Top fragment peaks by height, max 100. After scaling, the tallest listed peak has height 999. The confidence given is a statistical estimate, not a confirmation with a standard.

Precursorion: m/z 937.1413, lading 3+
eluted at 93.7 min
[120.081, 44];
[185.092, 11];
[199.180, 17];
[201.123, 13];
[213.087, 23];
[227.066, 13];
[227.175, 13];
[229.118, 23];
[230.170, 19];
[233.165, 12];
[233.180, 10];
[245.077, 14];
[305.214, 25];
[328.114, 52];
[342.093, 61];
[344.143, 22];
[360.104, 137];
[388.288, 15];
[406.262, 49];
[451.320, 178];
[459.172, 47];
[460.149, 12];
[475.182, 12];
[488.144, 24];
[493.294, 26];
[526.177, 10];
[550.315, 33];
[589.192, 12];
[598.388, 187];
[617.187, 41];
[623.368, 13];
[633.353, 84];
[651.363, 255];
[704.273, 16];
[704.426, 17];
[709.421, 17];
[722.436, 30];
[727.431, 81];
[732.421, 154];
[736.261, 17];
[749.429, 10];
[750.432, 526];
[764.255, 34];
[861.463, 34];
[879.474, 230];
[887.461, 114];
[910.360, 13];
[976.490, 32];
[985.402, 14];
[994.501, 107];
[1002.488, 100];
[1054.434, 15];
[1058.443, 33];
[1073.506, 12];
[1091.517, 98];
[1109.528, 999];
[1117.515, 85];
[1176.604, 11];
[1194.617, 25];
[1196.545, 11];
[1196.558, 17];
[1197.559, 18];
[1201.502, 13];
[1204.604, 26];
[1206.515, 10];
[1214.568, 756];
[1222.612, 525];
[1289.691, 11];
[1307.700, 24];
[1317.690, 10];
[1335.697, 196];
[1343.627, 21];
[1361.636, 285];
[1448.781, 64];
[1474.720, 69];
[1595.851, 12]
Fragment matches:
y1: 451.320
y2: 598.388
y3: 727.431
y4: 887.461
y5: 1002.488
y6: 1117.515
y7: 1214.568
y8: 1361.636
y9: 1474.720
b1: 406.262
b2: 493.294
b3: 550.315
b4: 651.363
b5: 750.432
b6: 879.474
b7: 994.501
b8: 1109.528
b9: 1222.612
b10: 1335.697
b11: 1448.781
b12: 1595.851
y3-H2O: 709.421
y7-H2O: 1196.558
y8-H2O: 1343.627
b4-H2O: 633.353
b5-H2O: 732.421
b6-H2O: 861.463
b7-H2O: 976.490
b8-H2O: 1091.517
b9-H2O: 1204.604
b10-H2O: 1317.690
a4: 623.368
a5: 722.436
a9: 1194.617
a10: 1307.700
int PD-CO: 185.092
int LI-CO: 199.180
int TV: 201.123
int PD: 213.087
int ED-H2O: 227.066
int LI: 227.175
int VE: 229.118
int ED: 245.077
int PDD: 328.114
int EDD-H2O: 342.093
int VED: 344.143
int EDD: 360.104
int VEDD: 459.172
int FPDD: 475.182
int PDDC[+57.0215]: 488.144
int PDDC[+57.0215]E: 617.187
int PDDC[+57.0215]EF: 764.255
Imm-F: 120.081
whole tag: 305.214
y7-H2O isotope: 1197.559
Suggested sequence: [+304.2071]-TSGTVEDDLIIFPDDC[+57.0215]EFK[+304.2071]
Chance of being right: 0.99
Mods: a TMTpro tag on the N-terminus, carbamidomethylation on C16 and a TMTpro tag on K19
Formula: C112[13C]14H195N23[15N]4O42S
Theoretical neutral mass: 2808.4025 Da
Matched intensity: 95%
Cleavages seen: 18 of 18
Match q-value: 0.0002
Source protein: Proteasomal ubiquitin receptor ADRM1 (Adrm1, Q9JMB5)
Protein positions: 65-83
Organism: Rattus norvegicus
Neutral mass: 2808.402 Da
Residues whose order the peaks leave open: none

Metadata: The sample derives from Rattus norvegicus. Recorded for this sample: material: hippocampus; time: young adult (8 weeks old at start); tmt mix: ethanol gavage and water gavage rats; fraction: 14. Digestion was done with trypsin. Tandem mass spectra were obtained on Q Exactive HF.